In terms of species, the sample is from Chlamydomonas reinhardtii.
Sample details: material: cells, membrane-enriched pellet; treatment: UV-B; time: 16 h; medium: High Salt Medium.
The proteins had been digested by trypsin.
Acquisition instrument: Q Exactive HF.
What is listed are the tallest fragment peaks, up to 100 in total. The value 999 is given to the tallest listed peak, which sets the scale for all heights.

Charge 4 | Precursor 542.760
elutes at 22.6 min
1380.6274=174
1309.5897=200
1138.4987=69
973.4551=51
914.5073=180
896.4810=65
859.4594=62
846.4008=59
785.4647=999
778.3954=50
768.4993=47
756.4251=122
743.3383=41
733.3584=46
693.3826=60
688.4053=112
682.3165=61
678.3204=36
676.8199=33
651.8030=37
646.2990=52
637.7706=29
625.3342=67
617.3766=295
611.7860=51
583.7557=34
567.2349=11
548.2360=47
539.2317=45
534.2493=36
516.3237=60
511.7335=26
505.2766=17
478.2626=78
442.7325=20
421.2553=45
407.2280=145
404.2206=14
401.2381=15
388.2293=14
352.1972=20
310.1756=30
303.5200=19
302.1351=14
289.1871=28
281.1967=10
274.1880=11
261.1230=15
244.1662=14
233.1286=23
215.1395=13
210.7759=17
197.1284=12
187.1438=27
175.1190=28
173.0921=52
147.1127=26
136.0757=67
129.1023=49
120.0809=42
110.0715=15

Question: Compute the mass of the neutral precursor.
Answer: M = (m/z − 1.00728) × 4 = 2167.011 Da.

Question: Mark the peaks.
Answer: 110.07: Imm-H | 120.08: Imm-F | 129.10: y1-H2O | 136.08: Imm-Y | 147.11: y1 | 187.14: a2 | 197.13: b2-H2O | 215.14: b2 | 310.18: y2 | 352.20: b3 | 407.23: y3 | 478.26: y4 | 611.79: b10++ | 625.33: y5 | 646.30: b11-H2O++ | 1309.59: b11 | 1380.63: b12

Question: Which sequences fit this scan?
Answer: TLHGDHERFESAYFAPYK
Conf.: 99%

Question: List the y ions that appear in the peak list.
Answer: y1, y2, y3, y4 and y5.